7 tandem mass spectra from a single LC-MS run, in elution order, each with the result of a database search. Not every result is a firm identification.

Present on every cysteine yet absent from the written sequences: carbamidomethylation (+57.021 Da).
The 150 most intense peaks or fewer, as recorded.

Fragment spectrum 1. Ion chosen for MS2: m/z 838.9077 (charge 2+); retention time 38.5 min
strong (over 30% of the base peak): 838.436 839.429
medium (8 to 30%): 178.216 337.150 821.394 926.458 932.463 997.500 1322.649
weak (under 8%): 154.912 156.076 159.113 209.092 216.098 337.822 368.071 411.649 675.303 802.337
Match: EPQPEVAAAEEEKLH
Conf.: probable, 90%
Mass error: -2.7 ppm
Backbone bonds with an ion: 4 of 14
Peptide ends: one end was not made by the enzyme
Fragment ions:
y12	1322.649
b3-H2O	337.150
y9	997.500
y8	926.458
y1	156.076
b2-H2O	209.092

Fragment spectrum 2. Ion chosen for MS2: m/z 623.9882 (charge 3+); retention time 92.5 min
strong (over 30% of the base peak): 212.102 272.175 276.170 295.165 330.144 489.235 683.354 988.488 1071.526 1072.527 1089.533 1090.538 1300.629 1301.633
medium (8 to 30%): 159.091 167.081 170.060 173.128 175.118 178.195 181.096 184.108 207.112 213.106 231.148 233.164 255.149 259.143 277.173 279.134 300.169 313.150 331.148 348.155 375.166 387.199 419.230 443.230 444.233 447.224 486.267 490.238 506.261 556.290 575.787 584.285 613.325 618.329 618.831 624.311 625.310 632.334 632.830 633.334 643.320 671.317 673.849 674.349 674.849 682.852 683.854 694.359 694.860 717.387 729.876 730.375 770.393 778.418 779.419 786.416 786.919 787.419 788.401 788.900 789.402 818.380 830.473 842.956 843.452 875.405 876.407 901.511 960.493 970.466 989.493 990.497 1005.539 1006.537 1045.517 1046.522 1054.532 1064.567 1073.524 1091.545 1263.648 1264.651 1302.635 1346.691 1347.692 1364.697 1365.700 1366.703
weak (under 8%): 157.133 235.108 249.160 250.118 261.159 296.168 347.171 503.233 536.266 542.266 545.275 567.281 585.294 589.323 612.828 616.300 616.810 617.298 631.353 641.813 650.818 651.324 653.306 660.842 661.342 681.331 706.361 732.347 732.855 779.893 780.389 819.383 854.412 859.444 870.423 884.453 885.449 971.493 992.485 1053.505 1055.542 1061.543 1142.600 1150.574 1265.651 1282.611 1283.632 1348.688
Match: FKPSYVHSFGLTPNYI
Conf.: likely, 80%
Competing matches: anything else (unlikely, 20%)
Fragment ions:
b2	276.170
PSY-H2O internal	330.144
y2	295.165
y4-NH3	489.235
b12^2 M+1	683.354
b4-NH3	443.230
b12^2	682.852
b12-H2O^2	673.849
b12	1364.697
b12-H2O^2 M+1	674.349
PNY internal	375.166
b12 M+1	1365.700
PSYVH internal	584.285
y4	506.261
b11^2	632.334
b14^2	788.401
b11	1263.648
PSYVHS internal	671.317
b10^2	575.787
b14^2 M+1	788.900
TPN internal	313.150
b12^2 M+2	683.854
b12-H2O	1346.691
b2 M+1	277.173
FGLT internal	419.230
b12-H2O M+1	1347.692
b14^2 M+2	789.402
y4-NH3 M+1	490.238
b11^2 M+1	632.830
b11 M+1	1264.651
b2-NH3	259.143
PSY internal	348.155
PSY-H2O internal M+1	331.148
b12 M+2	1366.703
b4-NH3 M+1	444.233
b12-H2O^2 M+2	674.849
PSYV internal	447.224
y2 M+1	296.168
b7	859.444
b14-NH3^2 M+1	780.389
b14-NH3^2	779.893
b10	1150.574
b11 M+2	1265.651
b12-H2O M+2	1348.688

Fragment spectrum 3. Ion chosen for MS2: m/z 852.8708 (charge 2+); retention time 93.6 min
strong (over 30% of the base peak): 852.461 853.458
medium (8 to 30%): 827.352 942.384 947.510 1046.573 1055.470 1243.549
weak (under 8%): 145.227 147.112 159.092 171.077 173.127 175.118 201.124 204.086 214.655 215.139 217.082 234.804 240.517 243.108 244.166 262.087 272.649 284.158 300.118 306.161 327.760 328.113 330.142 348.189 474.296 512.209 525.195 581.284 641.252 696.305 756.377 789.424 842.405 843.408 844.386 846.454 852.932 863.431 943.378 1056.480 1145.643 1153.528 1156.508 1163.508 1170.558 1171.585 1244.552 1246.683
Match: LSTCSTLDMDQFMR
Conf.: confident, 99%
Mass error: -2.7 ppm
Backbone bonds with an ion: 10 of 13
Peptide ends: one end was not made by the enzyme
Fragment ions:
y7	942.384
y10	1243.549
y6	827.352
y8	1055.470
y9	1156.508
y4	581.284
a2	173.127
y10 M+1	1244.552
b2	201.124
y8 M+1	1056.480
b3-H2O	284.158
y1	175.118
y5	696.305
y2	306.161

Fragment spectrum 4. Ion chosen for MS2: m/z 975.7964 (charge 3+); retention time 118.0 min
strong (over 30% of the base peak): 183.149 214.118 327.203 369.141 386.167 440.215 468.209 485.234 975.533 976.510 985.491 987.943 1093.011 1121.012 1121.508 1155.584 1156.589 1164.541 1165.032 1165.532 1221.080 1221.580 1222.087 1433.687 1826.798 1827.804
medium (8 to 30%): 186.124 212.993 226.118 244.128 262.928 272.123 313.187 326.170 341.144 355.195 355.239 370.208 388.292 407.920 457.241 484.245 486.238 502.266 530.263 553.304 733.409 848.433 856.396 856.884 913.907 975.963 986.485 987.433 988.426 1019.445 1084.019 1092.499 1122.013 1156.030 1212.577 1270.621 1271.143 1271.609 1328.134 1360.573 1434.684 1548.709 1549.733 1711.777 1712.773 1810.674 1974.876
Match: N(deam)GVNVISGPIFDYDYDGLHDTEDKIK
Conf.: probable, 95%
Mass error: -1.4 ppm
Backbone bonds with an ion: 17 of 25
Fragment ions:
b5	485.234
y21^2 M+1	1221.580
y10	1155.584
y21^2	1221.080
b4	386.167
y19^2 M+1	1121.508
b5-NH3	468.209
y20^2	1164.541
b4-NH3	369.141
y12	1433.687
y21^2 M+2	1222.087
y19^2	1121.012
y10 M+1	1156.589
VN internal	214.118
NVI internal	327.203
y15	1826.798
y8	985.491
y16^2 M+1	987.943
y15 M+1	1827.804
y16^2	987.433
y18^2	1092.499
y7	848.433
a5	457.241
y6	733.409
y14	1711.777
y12 M+1	1434.684
VN-CO internal	186.124
y14 M+1	1712.773
y3	388.292
y19^2 M+2	1122.013
y20-NH3^2	1156.030
b3	272.123
b5 M+1	486.238
ISGP internal	355.195
y13	1548.709
a3	244.128
GVNV internal	370.208
y11	1270.621
y15^2	913.907
y14^2	856.396
y21-NH3^2	1212.577
VNV internal	313.187
y8-H2O^2	484.245

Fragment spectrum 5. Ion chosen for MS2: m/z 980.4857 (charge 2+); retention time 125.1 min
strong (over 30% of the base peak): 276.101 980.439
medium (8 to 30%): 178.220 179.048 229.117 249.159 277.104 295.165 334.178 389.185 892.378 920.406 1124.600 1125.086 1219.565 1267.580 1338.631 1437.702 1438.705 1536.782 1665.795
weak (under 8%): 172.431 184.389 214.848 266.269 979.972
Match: AVYLGELPHDQDVVEYI
Conf.: probable, 90%
Mass error: -2.9 ppm
Backbone bonds with an ion: 5 of 16
Peptide ends: one end was not made by the enzyme
Fragment ions:
y2	295.165
b3	334.178
b13	1437.702
b15	1665.795
b14	1536.782
b12	1338.631
b13 M+1	1438.705

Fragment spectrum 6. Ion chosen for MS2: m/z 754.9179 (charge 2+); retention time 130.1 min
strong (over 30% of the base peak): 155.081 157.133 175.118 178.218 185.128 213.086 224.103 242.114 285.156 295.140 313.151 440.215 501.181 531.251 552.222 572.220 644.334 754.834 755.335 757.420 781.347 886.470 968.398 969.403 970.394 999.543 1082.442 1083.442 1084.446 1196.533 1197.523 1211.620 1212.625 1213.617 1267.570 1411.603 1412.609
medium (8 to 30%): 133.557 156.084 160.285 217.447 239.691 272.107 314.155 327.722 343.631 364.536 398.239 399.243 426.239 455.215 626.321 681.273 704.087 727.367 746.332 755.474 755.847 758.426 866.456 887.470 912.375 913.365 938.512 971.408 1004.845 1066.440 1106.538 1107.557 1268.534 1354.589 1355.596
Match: ALLPDLEILPSGDR
Conf.: confident, 99%
Mass error: -2.2 ppm
Backbone bonds with an ion: 7 of 13
Peptide ends: one end was not made by the enzyme
Fragment ions:
y11	1211.620
y1	175.118
y5	531.251
PSG internal	242.114
y11 M+1	1212.625
y7	757.420
b2	185.128
PSG-H2O internal	224.103
a2	157.133
y9	999.543
y6	644.334
PDLE internal	455.215
y7 M+1	758.426
y6-H2O	626.321

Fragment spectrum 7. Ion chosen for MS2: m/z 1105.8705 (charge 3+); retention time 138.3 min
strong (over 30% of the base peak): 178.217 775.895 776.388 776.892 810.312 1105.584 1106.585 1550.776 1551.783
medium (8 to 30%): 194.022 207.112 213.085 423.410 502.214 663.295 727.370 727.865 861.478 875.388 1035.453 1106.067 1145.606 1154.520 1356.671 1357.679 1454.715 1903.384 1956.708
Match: AYSPAIQMFQQIAADEPPPDGCNAFVVIHK selected as M+1
Conf.: possible, 60%
Competing matches: anything else (possible, 40%)
Fragment ions:
y14	1550.776
y14^2	775.895
y14 M+1	1551.783
y12	1356.671
y13^2 M+1	727.865
a2	207.112
y13^2	727.370
y12 M+1	1357.679

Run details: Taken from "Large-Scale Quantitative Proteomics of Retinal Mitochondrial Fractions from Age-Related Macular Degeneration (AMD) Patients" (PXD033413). This one is from Homo sapiens. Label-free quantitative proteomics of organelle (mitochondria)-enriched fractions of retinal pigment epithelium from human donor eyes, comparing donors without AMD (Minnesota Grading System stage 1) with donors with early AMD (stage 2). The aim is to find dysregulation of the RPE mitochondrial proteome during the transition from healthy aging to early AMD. Recorded for this sample: material: retinal pigment epithelium, organelle-enriched fraction; clinical group: no AMD (Minnesota Grading System stage 1). Enzyme: trypsin. Mass spectrometer used: Orbitrap Fusion Lumos.